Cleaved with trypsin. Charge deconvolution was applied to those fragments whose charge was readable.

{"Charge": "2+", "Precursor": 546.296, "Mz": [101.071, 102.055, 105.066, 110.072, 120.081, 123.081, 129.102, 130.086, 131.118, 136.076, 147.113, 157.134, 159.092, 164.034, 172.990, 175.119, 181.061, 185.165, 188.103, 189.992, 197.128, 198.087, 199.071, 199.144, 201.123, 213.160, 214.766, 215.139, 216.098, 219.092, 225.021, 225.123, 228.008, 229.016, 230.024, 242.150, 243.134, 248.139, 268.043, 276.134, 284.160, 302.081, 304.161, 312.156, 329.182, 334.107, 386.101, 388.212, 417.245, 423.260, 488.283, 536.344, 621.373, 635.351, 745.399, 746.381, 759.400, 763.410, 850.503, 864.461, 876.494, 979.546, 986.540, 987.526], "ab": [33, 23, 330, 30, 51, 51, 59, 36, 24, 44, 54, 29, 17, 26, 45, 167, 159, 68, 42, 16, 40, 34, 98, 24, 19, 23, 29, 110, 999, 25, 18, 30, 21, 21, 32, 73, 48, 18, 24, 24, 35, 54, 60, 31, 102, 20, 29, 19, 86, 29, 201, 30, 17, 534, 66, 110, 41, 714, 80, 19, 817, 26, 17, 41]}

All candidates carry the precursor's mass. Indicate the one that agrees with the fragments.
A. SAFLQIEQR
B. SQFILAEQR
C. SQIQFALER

C (SQIQFALER). Compare the matched b and y ions: 1 for A, 3 for B and 9 for C.

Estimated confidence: high, 99%
Labelled peaks:
m/z 216.098: b(2)+
m/z 876.494: y(7)+
m/z 763.410: y(6)+
m/z 635.351: y(5)+
m/z 488.283: y(4)+
m/z 175.119: y(1)+
m/z 215.139: int(LE-CO)
m/z 746.381: y(6)-NH3+
m/z 329.182: b(3)+
m/z 199.071: b(2)-NH3+
m/z 417.245: y(3)+
m/z 242.150: int(QI)
m/z 745.399: y(6)-H2O+
m/z 304.161: y(2)+
m/z 120.081: immonium F
m/z 243.134: int(LE)
m/z 188.103: a(2)+
m/z 987.526: y(8)-NH3+
m/z 198.087: b(2)-H2O+
m/z 101.071: immonium Q
m/z 312.156: b(3)-NH3+
m/z 225.123: int(LE-H2O)
m/z 276.134: int(QF)
m/z 102.055: immonium E
m/z 248.139: int(QF-CO)
m/z 986.540: y(8)-H2O+